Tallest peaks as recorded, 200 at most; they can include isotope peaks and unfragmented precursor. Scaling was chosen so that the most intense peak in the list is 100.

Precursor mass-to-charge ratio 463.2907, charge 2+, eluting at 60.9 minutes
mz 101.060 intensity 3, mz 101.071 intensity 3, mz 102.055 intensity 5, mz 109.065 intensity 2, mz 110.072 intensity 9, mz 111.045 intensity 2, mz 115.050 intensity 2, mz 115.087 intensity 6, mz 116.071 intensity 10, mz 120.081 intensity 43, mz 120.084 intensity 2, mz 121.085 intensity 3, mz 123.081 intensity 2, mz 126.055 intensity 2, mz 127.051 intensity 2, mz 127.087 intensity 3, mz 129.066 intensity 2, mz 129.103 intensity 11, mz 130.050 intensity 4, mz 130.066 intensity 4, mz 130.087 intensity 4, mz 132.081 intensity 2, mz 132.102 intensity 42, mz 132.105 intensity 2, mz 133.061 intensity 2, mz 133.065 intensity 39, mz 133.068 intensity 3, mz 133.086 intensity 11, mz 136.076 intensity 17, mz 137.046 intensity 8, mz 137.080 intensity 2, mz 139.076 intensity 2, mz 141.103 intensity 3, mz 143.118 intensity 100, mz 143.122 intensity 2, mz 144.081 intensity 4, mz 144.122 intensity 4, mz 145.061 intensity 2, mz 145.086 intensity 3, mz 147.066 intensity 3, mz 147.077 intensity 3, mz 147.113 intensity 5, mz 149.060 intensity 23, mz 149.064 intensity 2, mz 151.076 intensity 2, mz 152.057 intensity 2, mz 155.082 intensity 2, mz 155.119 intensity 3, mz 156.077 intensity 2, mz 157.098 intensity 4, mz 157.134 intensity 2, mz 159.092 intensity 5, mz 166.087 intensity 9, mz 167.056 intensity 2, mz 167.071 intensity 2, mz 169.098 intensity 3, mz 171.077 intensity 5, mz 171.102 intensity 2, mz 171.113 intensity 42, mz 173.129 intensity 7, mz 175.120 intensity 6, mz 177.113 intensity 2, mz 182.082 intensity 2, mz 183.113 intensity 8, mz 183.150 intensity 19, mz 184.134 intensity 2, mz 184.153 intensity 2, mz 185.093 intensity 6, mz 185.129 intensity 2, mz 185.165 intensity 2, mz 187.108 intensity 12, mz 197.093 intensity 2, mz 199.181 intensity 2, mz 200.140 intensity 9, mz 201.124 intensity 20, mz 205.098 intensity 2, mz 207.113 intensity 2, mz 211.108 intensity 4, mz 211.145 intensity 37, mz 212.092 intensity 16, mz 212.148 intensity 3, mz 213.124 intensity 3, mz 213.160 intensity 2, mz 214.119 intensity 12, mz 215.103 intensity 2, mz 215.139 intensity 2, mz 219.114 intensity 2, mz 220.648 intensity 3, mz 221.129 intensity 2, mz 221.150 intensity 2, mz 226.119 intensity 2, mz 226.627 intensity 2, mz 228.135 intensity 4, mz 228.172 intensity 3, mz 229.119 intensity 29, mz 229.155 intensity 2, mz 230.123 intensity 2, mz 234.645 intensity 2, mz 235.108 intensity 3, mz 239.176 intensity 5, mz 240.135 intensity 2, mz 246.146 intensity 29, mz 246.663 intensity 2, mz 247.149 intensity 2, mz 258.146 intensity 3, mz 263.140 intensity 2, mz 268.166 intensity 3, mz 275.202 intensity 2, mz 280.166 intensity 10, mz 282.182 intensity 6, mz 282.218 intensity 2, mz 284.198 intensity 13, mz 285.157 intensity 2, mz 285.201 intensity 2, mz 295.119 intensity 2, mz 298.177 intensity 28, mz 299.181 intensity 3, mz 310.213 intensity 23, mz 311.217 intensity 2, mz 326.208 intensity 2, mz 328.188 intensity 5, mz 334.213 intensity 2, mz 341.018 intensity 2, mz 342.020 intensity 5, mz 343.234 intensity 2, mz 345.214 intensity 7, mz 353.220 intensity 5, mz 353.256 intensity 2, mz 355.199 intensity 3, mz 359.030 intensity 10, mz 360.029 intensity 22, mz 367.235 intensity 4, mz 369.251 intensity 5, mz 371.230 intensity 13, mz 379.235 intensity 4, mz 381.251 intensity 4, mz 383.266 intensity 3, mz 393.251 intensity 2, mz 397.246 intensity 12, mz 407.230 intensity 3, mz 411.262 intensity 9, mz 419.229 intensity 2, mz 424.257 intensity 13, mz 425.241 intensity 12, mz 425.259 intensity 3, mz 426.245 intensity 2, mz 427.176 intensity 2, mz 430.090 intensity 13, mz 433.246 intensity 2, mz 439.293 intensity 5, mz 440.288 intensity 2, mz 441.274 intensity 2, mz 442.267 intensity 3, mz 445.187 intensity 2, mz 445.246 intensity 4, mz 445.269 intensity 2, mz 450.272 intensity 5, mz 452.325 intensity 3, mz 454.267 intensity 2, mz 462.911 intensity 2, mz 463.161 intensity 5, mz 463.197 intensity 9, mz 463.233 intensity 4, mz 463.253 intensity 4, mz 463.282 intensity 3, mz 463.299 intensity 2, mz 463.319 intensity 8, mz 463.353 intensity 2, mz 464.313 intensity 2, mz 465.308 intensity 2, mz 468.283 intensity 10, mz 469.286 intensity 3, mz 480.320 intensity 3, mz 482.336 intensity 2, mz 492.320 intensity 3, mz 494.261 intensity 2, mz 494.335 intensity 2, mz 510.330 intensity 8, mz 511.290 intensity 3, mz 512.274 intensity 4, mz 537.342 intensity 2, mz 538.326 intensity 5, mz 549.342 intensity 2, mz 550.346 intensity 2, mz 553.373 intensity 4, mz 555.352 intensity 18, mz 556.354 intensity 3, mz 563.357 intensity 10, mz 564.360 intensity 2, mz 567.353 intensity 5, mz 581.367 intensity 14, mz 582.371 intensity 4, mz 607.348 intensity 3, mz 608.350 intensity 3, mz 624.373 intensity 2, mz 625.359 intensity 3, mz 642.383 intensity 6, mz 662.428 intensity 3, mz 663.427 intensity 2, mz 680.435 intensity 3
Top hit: GLLSPLVNL - very strong
Modifications: none | Chemical formula: C43H76N10O12 | Intensity explained: 40% | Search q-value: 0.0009 | Cleavage: one end was not made by the enzyme
Fragment ions: 132.102: y1 | 143.118: a2 | 144.122: a2 iso1 | 171.113: b2 | 228.135: y2-H2O | 229.119: y2-NH3 | 230.123: y2-NH3 iso1 | 246.146: y2 | 247.149: y2 iso1 | 280.166: internal-LSP-H2O | 284.198: b3 | 285.201: b3 iso1 | 298.177: internal-LSP | 299.181: internal-LSP iso1 | 310.213: internal-PLV | 311.217: internal-PLV iso1 | 328.188: y3-NH3 | 343.234: a4 | 345.214: y3 | 353.220: b4-H2O | 371.230: b4 | 397.246: internal-SPLV | 411.262: internal-LLSP | 424.257: internal-PLVN | 425.259: internal-PLVN iso1 | 440.288: y4-H2O | 441.274: y4-NH3 | 450.272: b5-H2O | 468.283: b5 | 469.286: b5 iso1 | 538.326: y5-NH3 | 553.373: a6 | 555.352: y5 | 556.354: y5 iso1 | 563.357: b6-H2O | 564.360: b6-H2O iso1 | 581.367: b6 | 582.371: b6 iso1 | 624.373: y6-H2O | 625.359: y6-NH3 | 642.383: y6 | 662.428: b7-H2O | 663.427: b7-H2O iso1 | 680.435: b7

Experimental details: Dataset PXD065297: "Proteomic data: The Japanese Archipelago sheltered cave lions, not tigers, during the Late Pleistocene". Modern bone powder (20 mg) incubated in 50 mM ammonium bicarbonate at 65 °C, BCA-quantified, 20 µg digested overnight with trypsin, C18 StageTip cleanup; nanoLC C18 15 cm column, 77-min gradient, Orbitrap DDA. Sample details: organism: Panthera tigris; material: bone; setting: modern museum specimen; extract: ammonium bicarbonate extraction, trypsin digestion. For digestion, trypsin was used. Spectra were acquired by HCD fragmentation; the instrument was Orbitrap Exploris 480.